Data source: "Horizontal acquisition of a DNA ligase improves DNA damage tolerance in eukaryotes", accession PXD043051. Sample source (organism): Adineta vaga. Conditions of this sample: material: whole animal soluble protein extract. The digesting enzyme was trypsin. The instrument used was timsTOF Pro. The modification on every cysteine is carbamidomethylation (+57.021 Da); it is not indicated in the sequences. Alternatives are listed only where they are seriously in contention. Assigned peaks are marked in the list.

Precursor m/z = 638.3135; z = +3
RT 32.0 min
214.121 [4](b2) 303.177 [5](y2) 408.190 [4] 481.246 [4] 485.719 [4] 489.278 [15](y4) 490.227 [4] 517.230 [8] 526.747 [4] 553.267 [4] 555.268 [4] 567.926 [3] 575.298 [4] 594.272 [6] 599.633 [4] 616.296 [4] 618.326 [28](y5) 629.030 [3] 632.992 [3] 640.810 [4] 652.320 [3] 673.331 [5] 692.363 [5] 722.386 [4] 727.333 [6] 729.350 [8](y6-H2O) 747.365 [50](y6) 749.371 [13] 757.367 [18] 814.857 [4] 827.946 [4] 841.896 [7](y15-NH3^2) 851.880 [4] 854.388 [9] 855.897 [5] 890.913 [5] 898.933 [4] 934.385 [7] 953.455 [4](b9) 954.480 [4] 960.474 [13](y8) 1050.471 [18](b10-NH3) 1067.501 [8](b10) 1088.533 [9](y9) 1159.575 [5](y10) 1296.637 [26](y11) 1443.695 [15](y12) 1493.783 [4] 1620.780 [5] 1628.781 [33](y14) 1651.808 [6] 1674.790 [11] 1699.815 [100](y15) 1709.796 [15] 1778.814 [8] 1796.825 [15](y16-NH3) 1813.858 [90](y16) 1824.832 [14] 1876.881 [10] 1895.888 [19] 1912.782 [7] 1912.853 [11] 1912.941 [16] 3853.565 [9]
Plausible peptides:
1. VNANAFHAQNVEESVQR [99%]
Elemental formula: C80H125N27O28
Calculated mass: 1911.9187 Da
Precursor mass error: -0.0 ppm
Matched intensity: 60%
Cleavages seen: 13 of 16
Measured neutral mass: 1911.919 Da
Order taken from the database: N4-A5, S14-V15, Q16-R17